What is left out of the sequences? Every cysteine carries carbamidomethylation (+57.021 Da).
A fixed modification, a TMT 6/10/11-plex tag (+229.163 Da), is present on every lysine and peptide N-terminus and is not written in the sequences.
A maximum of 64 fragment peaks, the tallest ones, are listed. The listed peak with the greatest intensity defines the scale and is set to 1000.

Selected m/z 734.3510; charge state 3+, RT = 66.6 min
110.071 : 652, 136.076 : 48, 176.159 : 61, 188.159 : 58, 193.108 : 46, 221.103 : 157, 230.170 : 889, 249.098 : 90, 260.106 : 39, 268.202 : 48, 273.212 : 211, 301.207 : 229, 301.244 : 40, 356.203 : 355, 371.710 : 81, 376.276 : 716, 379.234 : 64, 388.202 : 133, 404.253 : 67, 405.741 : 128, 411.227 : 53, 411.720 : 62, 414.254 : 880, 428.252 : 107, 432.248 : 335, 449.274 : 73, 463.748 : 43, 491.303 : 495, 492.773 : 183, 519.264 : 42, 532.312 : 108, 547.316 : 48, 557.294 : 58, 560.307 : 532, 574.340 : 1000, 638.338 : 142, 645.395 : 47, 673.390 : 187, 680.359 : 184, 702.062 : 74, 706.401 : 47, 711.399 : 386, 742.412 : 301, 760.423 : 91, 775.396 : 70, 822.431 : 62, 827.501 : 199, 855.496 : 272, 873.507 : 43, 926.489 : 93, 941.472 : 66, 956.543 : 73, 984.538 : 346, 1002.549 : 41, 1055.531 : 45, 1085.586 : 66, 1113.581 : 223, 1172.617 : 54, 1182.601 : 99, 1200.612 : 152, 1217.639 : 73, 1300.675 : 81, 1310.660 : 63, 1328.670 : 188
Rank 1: AMQLS[+79.9663]LEESQHM[+15.9949]DK
P(correct): 90%
Could also be: AMQLSLEES[+79.9663]QHM[+15.9949]DK (10%)
The doubt is over which residue is modified.
Chemical formula: C83[13C]8H152N21[15N]2O33PS2 | Calculated mass: 2200.0311 Da | Precursor error: +0.0 ppm | Matched intensity: 69% | Bond coverage: 8 of 13 | From protein: 26S proteasome regulatory subunit RPN10, putative (PF3D7_0807800, Q8IAR6) | Location: 208-221 | Observed mass: 2200.031 Da | Peptide ends: one end was not made by the enzyme
Peaks accounted for, taking the likeliest candidate: {"110.071": "imm. H", "230.170": "whole tag", "260.106": "int. MQ", "273.212": "a1", "301.207": "b1", "356.203": "y4-CH4SO^2", "376.276": "y1", "388.202": "y4^2", "404.253": "a2", "432.248": "b2", "491.303": "y2", "532.312": "a3", "560.307": "b3", "574.340": "y3-CH4SO", "638.338": "y3", "645.395": "a4", "673.390": "b4", "711.399": "y4-CH4SO", "742.412": "b5-H3PO4", "775.396": "y4", "855.496": "b6-H3PO4", "926.489": "y6-CH4SO", "984.538": "b7-H3PO4", "1055.531": "y7-CH4SO", "1113.581": "b8-H3PO4", "1200.612": "b9-H3PO4", "1328.670": "b10-H3PO4"}

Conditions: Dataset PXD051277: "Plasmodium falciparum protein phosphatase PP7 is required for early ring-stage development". Sample organism: Plasmodium falciparum 3D7. Conditions of this sample: strain: 3D7 DiCre PP7-HA:loxP; material: schizonts (saponin-lysed parasite pellet); medium: RPMI 1640 with Albumax II in human erythrocytes; extract: SMOAC phosphopeptide enrichment, basic reversed-phase fractionation; tmt channels: vehicle (DMSO) vs rapamycin-induced PP7 disruption, 5 each; fraction: fraction 4. Peptides were produced with trypsin as the protease. Mass spectrometer Orbitrap Eclipse, fragmentation HCD.